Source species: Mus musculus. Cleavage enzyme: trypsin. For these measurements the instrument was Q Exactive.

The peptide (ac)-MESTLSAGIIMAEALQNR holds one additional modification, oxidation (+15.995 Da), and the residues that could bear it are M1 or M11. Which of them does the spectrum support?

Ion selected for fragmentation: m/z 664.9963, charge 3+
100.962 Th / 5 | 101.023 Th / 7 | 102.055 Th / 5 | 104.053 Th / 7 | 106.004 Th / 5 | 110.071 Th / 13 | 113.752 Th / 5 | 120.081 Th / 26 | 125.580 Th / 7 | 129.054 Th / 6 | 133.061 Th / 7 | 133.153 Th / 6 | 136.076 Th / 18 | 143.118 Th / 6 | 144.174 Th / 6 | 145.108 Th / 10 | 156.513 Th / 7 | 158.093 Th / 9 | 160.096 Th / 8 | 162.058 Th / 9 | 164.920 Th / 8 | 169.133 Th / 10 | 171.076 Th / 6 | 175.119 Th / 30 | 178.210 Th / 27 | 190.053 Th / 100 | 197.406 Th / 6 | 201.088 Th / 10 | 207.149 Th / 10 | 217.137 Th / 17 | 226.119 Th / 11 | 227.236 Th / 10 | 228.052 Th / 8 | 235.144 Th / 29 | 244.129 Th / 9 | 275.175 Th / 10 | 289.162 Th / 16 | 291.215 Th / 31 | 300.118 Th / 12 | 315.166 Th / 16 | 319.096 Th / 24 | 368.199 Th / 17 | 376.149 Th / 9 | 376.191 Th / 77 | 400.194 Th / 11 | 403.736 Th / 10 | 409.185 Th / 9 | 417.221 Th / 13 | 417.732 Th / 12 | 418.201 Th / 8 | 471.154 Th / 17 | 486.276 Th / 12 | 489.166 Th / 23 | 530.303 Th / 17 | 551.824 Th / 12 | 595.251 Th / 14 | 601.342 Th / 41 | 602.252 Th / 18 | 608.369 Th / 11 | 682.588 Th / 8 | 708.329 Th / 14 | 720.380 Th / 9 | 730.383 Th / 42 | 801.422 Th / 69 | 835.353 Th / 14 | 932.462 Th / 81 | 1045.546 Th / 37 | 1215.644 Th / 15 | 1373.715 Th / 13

A modification at M1 accounts for b1 at 190.053, y8 at 932.462 and y9 at 1045.546, whereas one at M11 does not. The position is M1, as in (ac)-M(ox)ESTLSAGIIMAEALQNR.

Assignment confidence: firm
Identified fragments:
  190.05 b1
  932.46 y8
  801.42 y7
  730.38 y6
  601.34 y5
  1045.55 y9
  175.12 y1
  319.10 b2
  489.17 b4-H2O
  602.25 b5-H2O
  530.30 y4
  289.16 y2
  1215.64 y11
  835.35 b8
  417.22 y3
  1373.72 y13
  400.19 y3-NH3
  201.09 AE internal
  158.09 y1-NH3
  162.06 a1
  104.05 immonium M
  102.06 immonium E